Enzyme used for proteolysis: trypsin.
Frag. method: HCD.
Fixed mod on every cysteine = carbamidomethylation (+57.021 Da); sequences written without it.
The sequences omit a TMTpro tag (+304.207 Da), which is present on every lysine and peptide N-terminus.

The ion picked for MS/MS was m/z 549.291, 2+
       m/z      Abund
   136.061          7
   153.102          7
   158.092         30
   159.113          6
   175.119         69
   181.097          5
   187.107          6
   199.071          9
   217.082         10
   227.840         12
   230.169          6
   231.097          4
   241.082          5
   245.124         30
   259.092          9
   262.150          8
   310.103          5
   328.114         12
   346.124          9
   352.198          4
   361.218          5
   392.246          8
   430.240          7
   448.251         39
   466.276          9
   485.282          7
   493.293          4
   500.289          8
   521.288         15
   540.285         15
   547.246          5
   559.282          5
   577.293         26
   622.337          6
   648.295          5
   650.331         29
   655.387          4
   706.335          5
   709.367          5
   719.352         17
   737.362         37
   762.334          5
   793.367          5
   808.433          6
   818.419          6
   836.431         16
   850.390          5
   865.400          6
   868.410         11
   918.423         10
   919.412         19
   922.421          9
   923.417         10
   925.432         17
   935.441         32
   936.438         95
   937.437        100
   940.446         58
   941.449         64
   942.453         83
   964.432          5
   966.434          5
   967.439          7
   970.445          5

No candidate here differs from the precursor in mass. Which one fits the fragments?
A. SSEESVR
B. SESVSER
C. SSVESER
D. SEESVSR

D fits best.

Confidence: 99%
Labelled peaks:
m/z 158.092: y1-NH3
m/z 175.119: y1
m/z 245.124: y2-NH3
m/z 262.150: y2
m/z 328.114: internal EES-H2O
m/z 346.124: internal EES
m/z 361.218: y3
m/z 392.246: b1
m/z 430.240: y4-H2O
m/z 448.251: y4
m/z 493.293: a2
m/z 521.288: b2
m/z 540.285: parent-H2O++
m/z 559.282: y5-H2O
m/z 577.293: y5
m/z 622.337: a3
m/z 650.331: b3
m/z 706.335: y6
m/z 709.367: a4
m/z 719.352: b4-H2O
m/z 737.362: b4
m/z 808.433: a5
m/z 818.419: b5-H2O
m/z 836.431: b5